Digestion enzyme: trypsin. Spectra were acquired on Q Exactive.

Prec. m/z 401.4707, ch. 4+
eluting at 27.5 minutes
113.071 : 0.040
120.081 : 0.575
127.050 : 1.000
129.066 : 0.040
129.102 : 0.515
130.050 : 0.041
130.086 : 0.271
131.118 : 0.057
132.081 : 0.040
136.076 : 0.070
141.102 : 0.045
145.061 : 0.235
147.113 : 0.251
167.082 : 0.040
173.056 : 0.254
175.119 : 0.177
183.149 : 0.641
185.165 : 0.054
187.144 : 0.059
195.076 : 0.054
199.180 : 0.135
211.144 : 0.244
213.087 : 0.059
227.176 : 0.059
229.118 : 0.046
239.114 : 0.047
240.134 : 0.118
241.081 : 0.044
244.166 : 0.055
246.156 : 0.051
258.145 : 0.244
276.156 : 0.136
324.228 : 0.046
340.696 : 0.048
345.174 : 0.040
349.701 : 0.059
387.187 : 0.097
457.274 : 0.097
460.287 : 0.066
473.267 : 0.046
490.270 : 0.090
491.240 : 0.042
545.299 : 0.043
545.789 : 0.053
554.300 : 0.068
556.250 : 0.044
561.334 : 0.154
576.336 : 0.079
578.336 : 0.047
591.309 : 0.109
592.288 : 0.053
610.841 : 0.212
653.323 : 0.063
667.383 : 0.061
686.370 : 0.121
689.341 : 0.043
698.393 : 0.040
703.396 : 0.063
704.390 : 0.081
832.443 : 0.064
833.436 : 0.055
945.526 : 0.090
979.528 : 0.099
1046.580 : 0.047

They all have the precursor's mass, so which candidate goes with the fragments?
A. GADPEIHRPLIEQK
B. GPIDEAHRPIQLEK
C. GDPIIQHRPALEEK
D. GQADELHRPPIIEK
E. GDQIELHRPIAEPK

Answer: C
Series b and y, matched ions: 2 for A, 3 for B, 9 for C, 3 for D and 3 for E.

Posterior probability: 0.99
Peak assignments: 129.102: y1-H2O, 130.086: y1-NH3, 173.056: b2, 147.113: y1, 258.145: y2-H2O, 145.061: a2, 610.841: y10 2+, 276.156: y2, 686.370: y6, 979.528: y8, 387.187: y3-H2O, 490.270: y8 2+, 554.300: y9 2+, 667.383: y11 2+, 545.789: y9-NH3 2+, 324.228: int(PII), 545.299: y9-H2O 2+